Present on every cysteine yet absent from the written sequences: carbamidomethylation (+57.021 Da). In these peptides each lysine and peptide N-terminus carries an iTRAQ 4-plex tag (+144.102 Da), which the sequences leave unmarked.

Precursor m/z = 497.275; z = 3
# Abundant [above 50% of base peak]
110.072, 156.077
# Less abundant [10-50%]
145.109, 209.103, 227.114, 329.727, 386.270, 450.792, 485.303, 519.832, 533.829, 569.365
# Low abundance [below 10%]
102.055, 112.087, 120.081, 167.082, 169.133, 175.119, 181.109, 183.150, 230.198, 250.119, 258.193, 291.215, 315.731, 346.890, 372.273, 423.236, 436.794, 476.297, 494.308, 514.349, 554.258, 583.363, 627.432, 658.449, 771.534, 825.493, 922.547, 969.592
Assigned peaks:
156.077  y1 +H
227.114  y2 +A
423.236  y4 +PV
258.193  b1 +L
658.449  b3 +QK
329.727  b3 2+
771.534  b4 +L
386.270  b4 2+
450.792  b5 2+ +E
209.103  y2-H2O
969.592  b6-H3PO4
485.303  b6-H3PO4 2+
533.829  b7-H3PO4 2+
583.363  b8-H3PO4 2+
230.198  a1
514.349  internal QKL
102.055  immonium E
110.072  immonium H
145.109  cleaved tag
Peptide candidates:
1. LQKLES[Phospho]PVAH 99%
Elemental formula: C58[13C]6H109N16[15N]2O20P | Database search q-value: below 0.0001 | Organism: Mus musculus | Stretches of unproven order: Q2-K3, P7-V8

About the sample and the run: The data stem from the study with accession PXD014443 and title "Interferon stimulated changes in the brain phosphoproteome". The sample was prepared from Mus musculus. Experimental condition: material: primary astrocytes; extract: singly phosphorylated peptides; fraction: 2. The protease here was trypsin. The instrument used was Q Exactive.